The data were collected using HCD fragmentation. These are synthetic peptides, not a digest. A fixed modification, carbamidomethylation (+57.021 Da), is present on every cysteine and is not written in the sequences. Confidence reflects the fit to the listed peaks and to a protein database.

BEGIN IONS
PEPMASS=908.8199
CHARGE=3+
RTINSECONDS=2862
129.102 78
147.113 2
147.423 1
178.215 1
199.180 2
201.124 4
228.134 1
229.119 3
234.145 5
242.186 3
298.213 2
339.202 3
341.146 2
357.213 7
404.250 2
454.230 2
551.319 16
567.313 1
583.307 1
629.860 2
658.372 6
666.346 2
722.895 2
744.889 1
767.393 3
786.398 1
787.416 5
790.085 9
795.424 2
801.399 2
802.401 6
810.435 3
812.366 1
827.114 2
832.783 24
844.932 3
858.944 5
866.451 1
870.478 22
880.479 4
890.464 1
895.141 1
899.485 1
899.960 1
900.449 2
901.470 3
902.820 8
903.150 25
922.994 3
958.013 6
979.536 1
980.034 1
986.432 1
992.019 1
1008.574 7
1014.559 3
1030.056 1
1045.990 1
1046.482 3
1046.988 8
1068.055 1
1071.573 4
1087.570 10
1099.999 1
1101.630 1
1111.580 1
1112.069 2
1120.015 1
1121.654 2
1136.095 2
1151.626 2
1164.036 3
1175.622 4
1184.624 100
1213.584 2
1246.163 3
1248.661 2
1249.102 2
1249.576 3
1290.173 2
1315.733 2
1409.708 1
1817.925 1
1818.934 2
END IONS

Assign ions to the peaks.
m/z 129.102: y(1)-H2O
m/z 147.113: y(1)
m/z 201.124: a(2)
m/z 228.134: internal NI
m/z 229.119: b(2)
m/z 234.145: y(2)
m/z 242.186: internal LK
m/z 339.202: b(3)-H2O
m/z 341.146: internal PEN
m/z 357.213: b(3)
m/z 404.250: y(4)
m/z 454.230: internal PENI
m/z 551.319: y(5)
m/z 567.313: b(10)-H2O²⁺
m/z 583.307: b(5)
m/z 629.860: y(11)²⁺
m/z 658.372: y(12)²⁺
m/z 666.346: y(6)
m/z 722.895: y(13)²⁺
m/z 767.393: y(7)
m/z 787.416: y(14)²⁺
m/z 790.085: y(21)³⁺
m/z 802.401: b(14)²⁺
m/z 810.435: b(7)
m/z 832.783: y(22)³⁺
m/z 844.932: y(15)²⁺
m/z 858.944: b(15)²⁺
m/z 870.478: y(23)³⁺
m/z 880.479: y(8)
m/z 901.470: y(16)²⁺
m/z 902.820: parent-H2O³⁺
m/z 903.150: parent-NH3³⁺
m/z 922.994: b(16)²⁺
m/z 958.013: y(17)²⁺
m/z 979.536: b(17)²⁺
m/z 980.034: b(17)²⁺ isotope
m/z 1008.574: y(9)
m/z 1014.559: y(18)²⁺
m/z 1030.056: b(18)²⁺
m/z 1071.573: y(19)²⁺
m/z 1087.570: b(19)²⁺
m/z 1121.654: y(10)
m/z 1136.095: y(20)²⁺
m/z 1151.626: b(10)
m/z 1175.622: y(21)-H2O²⁺
m/z 1184.624: y(21)²⁺
m/z 1246.163: b(22)²⁺
m/z 1248.661: y(22)²⁺
m/z 1315.733: y(12)
m/z 1409.708: b(12)

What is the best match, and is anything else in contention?
DLKPENILLDEEGHIKITDFGLSK
Certainty: 0.99
Runners-up: none